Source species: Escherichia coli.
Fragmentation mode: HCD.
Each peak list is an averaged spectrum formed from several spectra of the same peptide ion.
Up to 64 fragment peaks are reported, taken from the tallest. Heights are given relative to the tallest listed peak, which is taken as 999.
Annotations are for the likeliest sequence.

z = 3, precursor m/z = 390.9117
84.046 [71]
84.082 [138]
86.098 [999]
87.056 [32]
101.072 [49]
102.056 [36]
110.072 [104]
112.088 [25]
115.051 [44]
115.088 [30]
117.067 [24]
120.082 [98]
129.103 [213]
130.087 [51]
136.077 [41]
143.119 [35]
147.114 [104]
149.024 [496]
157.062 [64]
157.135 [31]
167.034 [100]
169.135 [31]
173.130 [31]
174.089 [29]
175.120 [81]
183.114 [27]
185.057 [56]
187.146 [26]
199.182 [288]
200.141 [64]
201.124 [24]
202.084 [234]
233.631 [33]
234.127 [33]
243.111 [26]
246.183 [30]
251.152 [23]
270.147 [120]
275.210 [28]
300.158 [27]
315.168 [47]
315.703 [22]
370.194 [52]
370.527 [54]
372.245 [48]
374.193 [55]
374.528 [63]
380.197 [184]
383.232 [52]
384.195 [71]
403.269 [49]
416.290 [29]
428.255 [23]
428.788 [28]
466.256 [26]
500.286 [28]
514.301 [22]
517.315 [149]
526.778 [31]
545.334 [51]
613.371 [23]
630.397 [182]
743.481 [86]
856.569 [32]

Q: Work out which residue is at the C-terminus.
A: That is lysine (K).

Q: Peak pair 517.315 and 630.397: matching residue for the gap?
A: Between the peaks lies a gap of 113.082, matching leucine or isoleucine (L/I), for which the residue mass is 113.084.

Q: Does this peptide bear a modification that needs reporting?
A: No, none.

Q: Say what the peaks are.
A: 86.098: imm(L/I), 202.084: b2, 129.103: y1-H2O, 630.397: y6, 517.315: y5, 84.082: imm(K-NH3), 147.114: y1, 743.481: y7, 200.141: int AK, 185.057: b2-NH3, 130.087: y1-NH3, 403.269: y4, 372.245: y7++, 315.168: b3, 87.056: imm(N), 856.569: y8, 174.089: a2, 500.286: y5-NH3, 275.210: y2, 428.788: y8++, 243.111: int NGA, 613.371: y6-NH3, 428.255: b4, 315.703: y6++

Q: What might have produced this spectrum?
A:
  SNILIINGAKK, probability 99%

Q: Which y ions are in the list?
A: y1, y2, y4, y5, y6, y7 and y8.

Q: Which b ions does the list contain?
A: b2, b3 and b4.